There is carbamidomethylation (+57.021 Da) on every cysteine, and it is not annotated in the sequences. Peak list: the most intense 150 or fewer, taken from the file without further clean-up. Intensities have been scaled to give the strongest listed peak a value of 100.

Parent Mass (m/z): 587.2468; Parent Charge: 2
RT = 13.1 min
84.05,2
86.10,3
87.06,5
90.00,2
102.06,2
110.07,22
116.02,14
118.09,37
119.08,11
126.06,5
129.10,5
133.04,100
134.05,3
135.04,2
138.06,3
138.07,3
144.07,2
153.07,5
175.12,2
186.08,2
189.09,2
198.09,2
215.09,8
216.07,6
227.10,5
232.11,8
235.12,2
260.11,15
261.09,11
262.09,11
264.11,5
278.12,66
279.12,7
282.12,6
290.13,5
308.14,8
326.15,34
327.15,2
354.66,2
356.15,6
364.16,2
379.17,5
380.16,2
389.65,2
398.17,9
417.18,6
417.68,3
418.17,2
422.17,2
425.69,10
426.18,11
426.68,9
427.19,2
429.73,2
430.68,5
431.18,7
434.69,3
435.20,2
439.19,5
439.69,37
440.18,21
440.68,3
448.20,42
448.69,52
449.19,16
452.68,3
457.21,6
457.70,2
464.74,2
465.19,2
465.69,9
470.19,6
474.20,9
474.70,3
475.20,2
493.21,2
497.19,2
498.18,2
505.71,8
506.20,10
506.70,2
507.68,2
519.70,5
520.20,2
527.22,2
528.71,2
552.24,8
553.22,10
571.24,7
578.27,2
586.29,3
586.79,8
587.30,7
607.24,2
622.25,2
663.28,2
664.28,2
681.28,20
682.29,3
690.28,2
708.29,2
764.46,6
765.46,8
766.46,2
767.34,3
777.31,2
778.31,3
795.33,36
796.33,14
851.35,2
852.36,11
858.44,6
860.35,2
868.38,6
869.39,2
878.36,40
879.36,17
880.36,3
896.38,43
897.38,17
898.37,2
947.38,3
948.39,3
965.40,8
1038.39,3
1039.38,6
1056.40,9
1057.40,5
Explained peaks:
- 118.09: y1
- 278.12: y2
- 379.17: y3
- 493.21: y4
- 622.25: y5
- 189.09: b2
- 326.15: b3
- 552.24: b5
- 681.28: b6
- 795.33: b7
- 398.17: b7^2+
- 896.38: b8
- 448.69: b8^2+
- 1056.40: b9
- 528.71: b9^2+
- 260.11: y2-H2O
- 475.20: y4-H2O
- 308.14: b3-H2O
- 663.28: b6-H2O
- 777.31: b7-H2O
- 778.31: b7-NH3
- 389.65: b7-NH3^2+
- 878.36: b8-H2O
- 439.69: b8-H2O^2+
- 440.18: b8-NH3^2+
- 1038.39: b9-H2O
- 1039.38: b9-NH3
- 519.70: b9-H2O^2+
- 868.38: a8
- 227.10: internal PE
- 235.12: internal HP
- 262.09: internal TC
- 356.15: internal PEE
- 364.16: internal HPE
- 470.19: internal PEEN
- 571.24: internal PEENT
- 84.05: imm. E-H2O
- 87.06: imm. N
- 102.06: imm. E
- 110.07: imm. H
- 133.04: imm. C(cam)
- 134.05: imm. C(cam) 13C
- 279.12: y2 13C
- 440.68: b8-NH3^2+ 13C
- 449.19: b8^2+ 13C
- 520.20: b9-H2O^2+ 13C
- 664.28: b6-H2O 13C
- 682.29: b6 13C
- 796.33: b7 13C
- 879.36: b8-H2O 13C
- 880.36: b8-H2O 13C2
- 897.38: b8 13C
- 898.37: b8 13C2
- 1057.40: b9 13C
Top hit: STHPEENTCV 99%
PTMs: only the fixed ones
Elemental formula: C46H72N14O20S
Mass error: +1.9 ppm
Bond coverage: 7 of 9
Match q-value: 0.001
Precursor neutral mass: 1172.479 Da
Peptide ends: one end was not made by the enzyme
Residues the ladder does not order: S1-T2, P4-E5

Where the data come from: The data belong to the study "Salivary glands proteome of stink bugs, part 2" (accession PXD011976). The sample was prepared from Nezara viridula. Experimental condition: material: salivary glands; sex and stage: mature female; extract: soluble protein extract, trypsin digest. Enzyme used for proteolysis: trypsin. Data acquired on Q Exactive Plus.